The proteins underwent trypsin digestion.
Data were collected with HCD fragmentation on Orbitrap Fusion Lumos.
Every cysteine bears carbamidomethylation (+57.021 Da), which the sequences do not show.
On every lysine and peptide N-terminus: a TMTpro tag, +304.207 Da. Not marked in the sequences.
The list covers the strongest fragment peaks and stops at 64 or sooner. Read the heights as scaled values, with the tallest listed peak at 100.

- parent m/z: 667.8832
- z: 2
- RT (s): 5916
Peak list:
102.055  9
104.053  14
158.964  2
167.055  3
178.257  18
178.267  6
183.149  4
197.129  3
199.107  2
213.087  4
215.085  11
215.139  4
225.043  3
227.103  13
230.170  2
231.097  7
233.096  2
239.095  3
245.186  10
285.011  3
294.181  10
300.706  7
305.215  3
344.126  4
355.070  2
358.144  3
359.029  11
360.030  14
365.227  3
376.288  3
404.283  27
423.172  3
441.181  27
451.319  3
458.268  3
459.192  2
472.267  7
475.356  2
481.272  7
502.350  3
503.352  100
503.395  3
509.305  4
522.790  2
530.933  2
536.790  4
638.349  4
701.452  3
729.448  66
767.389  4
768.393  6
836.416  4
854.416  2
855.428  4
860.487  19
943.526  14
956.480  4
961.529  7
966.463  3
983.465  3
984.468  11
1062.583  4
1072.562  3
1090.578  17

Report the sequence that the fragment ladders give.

Neutral precursor mass: 1333.752 Da, from m/z 667.8832 at charge 2+.

b ladder, starting at 1.007 for a proton, read from the N-terminus:
b1 404.283: +403.276 = V with the terminal +304.21
b2 503.352: +99.069 = V
b4 729.448: +226.096 = a gap, perhaps E + P
b5 860.487: +131.039 = M
b6 961.529: +101.042 = T
b7 1090.578: +129.049 = E
Difference between MH+ less water and the last b ion: 226.17 = a mass that would fit L/I + L/I

Together the steps give VV[gap 226.096]MTE[gap 226.17], with each open stretch written as its mass.

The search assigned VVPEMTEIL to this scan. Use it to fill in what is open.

PE accounts for the 226.096 gap (calc. 226.095).
IL accounts for the 226.17 gap (calc. 226.168).
Its calculated mass is 1333.749 Da, and the precursor gives 1333.752.

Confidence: 0.99
Fragment matches: 102.055 [Imm-E] | 104.053 [Imm-M] | 197.129 [internal-VP] | 199.107 [internal-PE-CO] | 213.087 [internal-TE-H2O] | 215.085 [internal-MT-H2O] | 227.103 [internal-PE] | 231.097 [internal-TE] | 233.096 [internal-MT] | 245.186 [y2] | 305.215 [whole tag] | 358.144 [internal-PEM] | 376.288 [a1] | 404.283 [b1] | 459.192 [internal-PEMT] | 475.356 [a2] | 503.352 [b2] | 701.452 [a4] | 729.448 [b4] | 860.487 [b5] | 943.526 [b6-H2O] | 961.529 [b6] | 1062.583 [a7] | 1072.562 [b7-H2O] | 1090.578 [b7]